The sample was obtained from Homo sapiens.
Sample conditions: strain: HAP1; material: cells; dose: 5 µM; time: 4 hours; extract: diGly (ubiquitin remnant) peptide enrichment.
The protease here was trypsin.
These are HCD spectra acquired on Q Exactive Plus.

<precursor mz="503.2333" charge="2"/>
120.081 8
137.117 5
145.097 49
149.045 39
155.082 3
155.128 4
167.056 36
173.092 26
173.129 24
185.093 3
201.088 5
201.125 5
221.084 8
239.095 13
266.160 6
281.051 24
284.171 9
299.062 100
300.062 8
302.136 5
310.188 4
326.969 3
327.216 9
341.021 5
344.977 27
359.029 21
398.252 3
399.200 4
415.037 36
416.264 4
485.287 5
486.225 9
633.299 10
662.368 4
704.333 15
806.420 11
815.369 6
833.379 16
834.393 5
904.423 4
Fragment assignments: 155.128 y1, 284.171 y2, 399.200 y3, 486.225 y4, 633.299 y5, 704.333 y6, 833.379 y7, 904.423 y8, 173.092 b2, 302.136 b3, 137.117 y1-H2O, 266.160 y2-H2O, 815.369 y7-H2O, 155.082 b2-H2O, 145.097 a2, 120.081 imm F
Suggested sequence: TAEAFSDEK(+8.01), very high, 99%
PTMs: a heavy SILAC label on K9; Monoisotopic mass: 1004.4542 Da; Precursor mass error: -2.1 ppm; Cleavages seen: 8 of 8; Protein match: tRNA (guanine(37)-N(1))-methyltransferase (TRMT5, Q32P41)